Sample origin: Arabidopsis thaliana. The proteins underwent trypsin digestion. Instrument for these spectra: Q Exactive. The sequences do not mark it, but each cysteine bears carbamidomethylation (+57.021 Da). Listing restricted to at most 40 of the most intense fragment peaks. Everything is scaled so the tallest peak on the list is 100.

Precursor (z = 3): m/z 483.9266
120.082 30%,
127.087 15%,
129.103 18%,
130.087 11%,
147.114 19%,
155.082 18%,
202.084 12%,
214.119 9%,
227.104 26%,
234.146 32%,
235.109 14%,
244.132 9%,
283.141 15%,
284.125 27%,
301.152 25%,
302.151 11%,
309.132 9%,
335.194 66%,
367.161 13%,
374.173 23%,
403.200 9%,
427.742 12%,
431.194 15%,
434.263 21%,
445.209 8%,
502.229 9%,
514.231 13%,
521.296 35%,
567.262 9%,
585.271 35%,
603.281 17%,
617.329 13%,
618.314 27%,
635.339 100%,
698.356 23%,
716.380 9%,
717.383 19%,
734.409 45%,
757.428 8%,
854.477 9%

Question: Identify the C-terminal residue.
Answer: It is lysine (K).

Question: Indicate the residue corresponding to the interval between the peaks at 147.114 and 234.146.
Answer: The difference is 87.032, which corresponds to serine (S), residue mass 87.032.

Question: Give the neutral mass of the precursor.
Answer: Taking the proton mass 1.00728 off the m/z and then multiplying by 3 gives 1448.758 Da.

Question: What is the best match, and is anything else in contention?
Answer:
1. GPEFATIVNSVTSK, probability 99%

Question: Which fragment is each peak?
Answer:
| m/z | ion |
|---|---|
| 147.114 | y1 |
| 234.146 | y2 |
| 335.194 | y3 |
| 434.263 | y4 |
| 521.296 | y5 |
| 635.339 | y6 |
| 734.409 | y7 |
| 155.082 | b2 |
| 284.125 | b3 |
| 431.194 | b4 |
| 502.229 | b5 |
| 603.281 | b6 |
| 129.103 | y1-H2O |
| 130.087 | y1-NH3 |
| 617.329 | y6-H2O |
| 618.314 | y6-NH3 |
| 717.383 | y7-NH3 |
| 585.271 | b6-H2O |
| 698.356 | b7-H2O |
| 127.087 | a2 |
| 403.200 | a4 |
| 202.084 | internal NS |
| 214.119 | internal VN |
| 227.104 | internal PE |
| 283.141 | internal VNS-H2O |
| 301.152 | internal VNS |
| 374.173 | internal PEF |
| 445.209 | internal PEFA |
| 120.082 | imm(F) |

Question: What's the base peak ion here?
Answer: The ion observed at m/z 635.339 is y6. It represents the last 6 residues (NSVTSK), charge 1+.